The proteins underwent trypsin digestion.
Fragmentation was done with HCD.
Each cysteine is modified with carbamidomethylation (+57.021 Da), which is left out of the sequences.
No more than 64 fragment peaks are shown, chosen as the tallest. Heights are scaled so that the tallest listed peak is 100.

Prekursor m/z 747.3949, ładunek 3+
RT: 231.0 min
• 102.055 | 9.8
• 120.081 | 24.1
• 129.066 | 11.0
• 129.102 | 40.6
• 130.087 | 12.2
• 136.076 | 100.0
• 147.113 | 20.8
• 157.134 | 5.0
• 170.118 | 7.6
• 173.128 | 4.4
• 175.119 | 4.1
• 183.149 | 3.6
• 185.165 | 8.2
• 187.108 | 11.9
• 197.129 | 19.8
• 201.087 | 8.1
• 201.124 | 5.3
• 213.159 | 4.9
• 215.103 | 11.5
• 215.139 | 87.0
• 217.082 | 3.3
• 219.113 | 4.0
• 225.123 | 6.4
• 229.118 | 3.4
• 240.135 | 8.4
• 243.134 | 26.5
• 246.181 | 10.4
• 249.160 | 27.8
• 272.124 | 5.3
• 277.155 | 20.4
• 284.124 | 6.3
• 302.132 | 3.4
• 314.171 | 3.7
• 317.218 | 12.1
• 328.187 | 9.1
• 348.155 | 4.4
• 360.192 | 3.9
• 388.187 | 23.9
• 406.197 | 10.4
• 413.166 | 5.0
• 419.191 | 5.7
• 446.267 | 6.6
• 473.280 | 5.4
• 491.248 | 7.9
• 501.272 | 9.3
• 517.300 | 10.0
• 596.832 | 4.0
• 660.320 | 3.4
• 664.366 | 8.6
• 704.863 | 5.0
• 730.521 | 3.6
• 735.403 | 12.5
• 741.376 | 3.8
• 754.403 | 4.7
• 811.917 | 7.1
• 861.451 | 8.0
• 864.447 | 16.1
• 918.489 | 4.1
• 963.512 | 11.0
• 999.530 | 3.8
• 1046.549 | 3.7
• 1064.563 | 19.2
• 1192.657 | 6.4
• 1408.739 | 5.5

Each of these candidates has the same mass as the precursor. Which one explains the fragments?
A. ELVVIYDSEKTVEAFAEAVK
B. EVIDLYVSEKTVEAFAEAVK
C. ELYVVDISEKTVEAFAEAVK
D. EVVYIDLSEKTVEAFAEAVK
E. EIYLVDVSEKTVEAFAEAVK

Answer: E
The matched b and y ions number 16 for A, 16 for B, 17 for C, 17 for D and 19 for E.

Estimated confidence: 0.99
Peak annotations:
a1: 102.055
imm(F): 120.081
y1-H2O: 129.102
y1-NH3: 130.087
imm(Y): 136.076
y1: 147.113
int. TV-CO: 173.128
int. LV-CO: 185.165
int. VS: 187.108
int. EA: 201.087
int. TV: 201.124
int. LV: 213.159
int. VD: 215.103
a2: 215.139
int. SE: 217.082
int. AF: 219.113
b2-H2O: 225.123
int. VE: 229.118
b2: 243.134
y2: 246.181
int. IY-CO: 249.160
int. AEA: 272.124
int. IY: 277.155
int. DVS-H2O: 284.124
int. DVS: 302.132
int. VDV: 314.171
y3: 317.218
int. LVD: 328.187
int. EAF: 348.155
b3-H2O: 388.187
b3: 406.197
int. EAFA: 419.191
int. YLVD: 491.248
b4-H2O: 501.272
y5: 517.300
y11^2+: 596.832
y6: 664.366
y13^2+: 704.863
y7: 735.403
y14^2+: 754.403
y15^2+: 811.917
y16^2+: 861.451
y8: 864.447
y9: 963.512
y18^2+: 999.530
y10-H2O: 1046.549
y10: 1064.563
y11: 1192.657
y13: 1408.739